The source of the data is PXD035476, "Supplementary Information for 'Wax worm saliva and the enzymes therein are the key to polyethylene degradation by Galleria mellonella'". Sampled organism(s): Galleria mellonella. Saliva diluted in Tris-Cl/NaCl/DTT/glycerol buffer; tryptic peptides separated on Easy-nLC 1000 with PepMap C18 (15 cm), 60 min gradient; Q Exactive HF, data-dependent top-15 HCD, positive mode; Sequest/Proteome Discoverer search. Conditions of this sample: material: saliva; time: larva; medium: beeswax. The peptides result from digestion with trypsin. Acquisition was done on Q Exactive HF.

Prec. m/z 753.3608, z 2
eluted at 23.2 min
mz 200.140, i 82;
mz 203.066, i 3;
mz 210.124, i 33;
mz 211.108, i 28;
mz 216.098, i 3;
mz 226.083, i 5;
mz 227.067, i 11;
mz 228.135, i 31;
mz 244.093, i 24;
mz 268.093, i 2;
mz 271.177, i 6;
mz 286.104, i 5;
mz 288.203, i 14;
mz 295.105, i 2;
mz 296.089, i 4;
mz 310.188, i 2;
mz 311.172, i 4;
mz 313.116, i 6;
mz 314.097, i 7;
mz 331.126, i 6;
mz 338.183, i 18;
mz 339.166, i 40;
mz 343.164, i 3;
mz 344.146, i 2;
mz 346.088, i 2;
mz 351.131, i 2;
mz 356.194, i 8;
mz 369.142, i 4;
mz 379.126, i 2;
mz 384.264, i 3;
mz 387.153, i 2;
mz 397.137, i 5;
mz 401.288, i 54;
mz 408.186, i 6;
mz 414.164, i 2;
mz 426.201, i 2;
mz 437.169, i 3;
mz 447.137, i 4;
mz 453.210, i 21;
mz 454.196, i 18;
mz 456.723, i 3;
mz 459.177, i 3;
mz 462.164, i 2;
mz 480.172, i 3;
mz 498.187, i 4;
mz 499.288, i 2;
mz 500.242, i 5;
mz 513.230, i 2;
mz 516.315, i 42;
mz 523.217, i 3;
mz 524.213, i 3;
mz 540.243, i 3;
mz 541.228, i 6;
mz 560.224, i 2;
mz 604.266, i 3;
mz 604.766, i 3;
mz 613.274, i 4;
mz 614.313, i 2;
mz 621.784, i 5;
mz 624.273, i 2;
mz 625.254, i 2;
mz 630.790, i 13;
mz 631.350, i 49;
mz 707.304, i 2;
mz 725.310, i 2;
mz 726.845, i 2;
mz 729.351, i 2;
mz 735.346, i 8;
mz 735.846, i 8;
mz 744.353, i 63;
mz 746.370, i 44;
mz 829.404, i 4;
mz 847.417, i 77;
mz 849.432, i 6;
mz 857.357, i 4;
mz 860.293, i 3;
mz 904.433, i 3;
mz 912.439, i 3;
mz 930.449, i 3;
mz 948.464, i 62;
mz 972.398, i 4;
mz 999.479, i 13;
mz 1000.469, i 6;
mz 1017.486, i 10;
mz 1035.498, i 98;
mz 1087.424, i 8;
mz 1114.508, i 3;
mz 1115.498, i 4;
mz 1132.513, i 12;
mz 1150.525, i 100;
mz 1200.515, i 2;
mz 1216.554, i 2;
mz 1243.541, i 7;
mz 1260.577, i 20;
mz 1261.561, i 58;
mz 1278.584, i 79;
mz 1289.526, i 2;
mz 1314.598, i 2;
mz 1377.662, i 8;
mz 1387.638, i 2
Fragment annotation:
* 288.203 = y2 +LR
* 401.288 = y3 +L
* 516.315 = y4 +D
* 746.370 = y6 +DD
* 847.417 = y7 +T
* 948.464 = y8 +T
* 1035.498 = y9 +S
* 1150.525 = y10 +D
* 1278.584 = y11 +Q
* 1377.662 = y12 +V
* 228.135 = b2 +QV
* 356.194 = b3 +Q
* 271.177 = y2-NH3
* 384.264 = y3-NH3
* 499.288 = y4-NH3
* 614.313 = y5-NH3
* 829.404 = y7-H2O
* 930.449 = y8-H2O
* 1017.486 = y9-H2O
* 1132.513 = y10-H2O
* 1260.577 = y11-H2O
* 1261.561 = y11-NH3
* 630.790 = y11-H2O(2+)
* 210.124 = b2-H2O
* 211.108 = b2-NH3
* 338.183 = b3-H2O
* 339.166 = b3-NH3
* 453.210 = b4-H2O
* 454.196 = b4-NH3
* 540.243 = b5-H2O
* 541.228 = b5-NH3
* 857.357 = b8-H2O
* 972.398 = b9-H2O
* 1087.424 = b10-H2O
* 1200.515 = b11-H2O
* 200.140 = a2
* 744.353 = p-H2O(2+)
* 203.066 = internal DS
* 216.098 = internal QD-CO
* 244.093 = internal QD
* 313.116 = internal QDS-H2O
* 331.126 = internal QDS
* 343.164 = internal VQD
* 344.146 = internal DDL
* 346.088 = internal DDD
* 447.137 = internal TDDD
Proposed peptide: QVQDSTTDDDLLR
Confidence in the match: almost certain
Next best: none in contention
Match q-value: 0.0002